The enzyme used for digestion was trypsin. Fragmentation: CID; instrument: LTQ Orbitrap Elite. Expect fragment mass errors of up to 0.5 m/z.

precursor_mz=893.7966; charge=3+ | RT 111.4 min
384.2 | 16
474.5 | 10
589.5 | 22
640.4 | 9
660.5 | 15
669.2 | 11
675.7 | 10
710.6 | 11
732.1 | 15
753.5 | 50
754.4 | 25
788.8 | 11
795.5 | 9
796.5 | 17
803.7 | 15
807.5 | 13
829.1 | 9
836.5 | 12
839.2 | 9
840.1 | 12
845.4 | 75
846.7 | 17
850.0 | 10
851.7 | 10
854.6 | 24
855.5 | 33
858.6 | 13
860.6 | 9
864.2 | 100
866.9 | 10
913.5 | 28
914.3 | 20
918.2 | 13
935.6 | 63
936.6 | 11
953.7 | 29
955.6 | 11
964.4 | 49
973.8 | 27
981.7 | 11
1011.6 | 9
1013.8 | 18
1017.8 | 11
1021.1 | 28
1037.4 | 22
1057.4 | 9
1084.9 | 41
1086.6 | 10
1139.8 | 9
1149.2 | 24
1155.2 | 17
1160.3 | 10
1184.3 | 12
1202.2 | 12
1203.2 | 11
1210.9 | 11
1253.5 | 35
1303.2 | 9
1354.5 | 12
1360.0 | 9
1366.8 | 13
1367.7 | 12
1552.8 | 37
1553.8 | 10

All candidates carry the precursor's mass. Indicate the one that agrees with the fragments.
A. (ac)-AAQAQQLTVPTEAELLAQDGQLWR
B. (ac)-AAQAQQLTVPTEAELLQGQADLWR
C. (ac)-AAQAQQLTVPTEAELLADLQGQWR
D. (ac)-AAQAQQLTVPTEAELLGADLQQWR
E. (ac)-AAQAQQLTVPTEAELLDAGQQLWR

The answer is B. Matched b and y ions by option: 13 for A, 17 for B, 12 for C, 13 for D and 14 for E.

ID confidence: 99%
Assigned peaks: y15 2+ = 864.2, y7 = 845.4, b9-H2O = 935.6, b7 = 753.5, y17 2+ = 964.4, y19 2+ = 1084.9, b23 2+ = 1253.5, b9 = 953.7, y16 2+ = 913.5, y8 = 973.8, b7 iso1 = 754.4, b8 = 854.6, b20-H2O 2+ = 1037.4, y4 = 589.5, b4 = 384.2, y5 = 660.5, b14-H2O 2+ = 732.1, b17 2+ = 918.2, y21 2+ = 1184.3, b8-H2O = 836.5, b15-H2O 2+ or y6 = 788.8, y3 = 474.5, y9 = 1086.6, b22 2+ = 1160.3, b6 = 640.4